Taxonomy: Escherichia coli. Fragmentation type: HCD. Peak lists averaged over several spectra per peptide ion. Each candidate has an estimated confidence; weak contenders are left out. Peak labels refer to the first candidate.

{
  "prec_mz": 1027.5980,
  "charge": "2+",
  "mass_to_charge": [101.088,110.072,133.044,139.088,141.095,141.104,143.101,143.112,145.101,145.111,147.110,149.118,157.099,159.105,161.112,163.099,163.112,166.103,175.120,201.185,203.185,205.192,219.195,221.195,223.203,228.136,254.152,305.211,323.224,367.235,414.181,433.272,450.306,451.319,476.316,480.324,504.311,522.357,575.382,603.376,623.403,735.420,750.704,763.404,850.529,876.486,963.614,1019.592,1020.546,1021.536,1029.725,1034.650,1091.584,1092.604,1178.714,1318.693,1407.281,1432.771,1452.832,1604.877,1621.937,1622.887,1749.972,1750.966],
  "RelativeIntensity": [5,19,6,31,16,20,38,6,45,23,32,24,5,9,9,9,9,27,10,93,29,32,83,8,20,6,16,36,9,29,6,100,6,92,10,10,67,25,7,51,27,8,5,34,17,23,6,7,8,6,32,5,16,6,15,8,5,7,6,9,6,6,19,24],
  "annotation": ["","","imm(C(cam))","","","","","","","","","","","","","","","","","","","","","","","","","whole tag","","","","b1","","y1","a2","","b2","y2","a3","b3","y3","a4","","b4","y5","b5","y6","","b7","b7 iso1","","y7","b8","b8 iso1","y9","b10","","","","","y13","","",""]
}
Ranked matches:
1. [iTRAQ8plex]-QAVC[Carbamidomethyl]IGSALNITAK[iTRAQ8plex], 99%
Formula: C75[13C]14H156N24[15N]2O26S; Monoisotopic mass: 2053.1815 Da; Backbone bonds with an ion: 12 of 13; Protein match: Outer membrane lipoprotein RcsF (rcsF, P69411); Position in protein: 121-134; Organism: Escherichia coli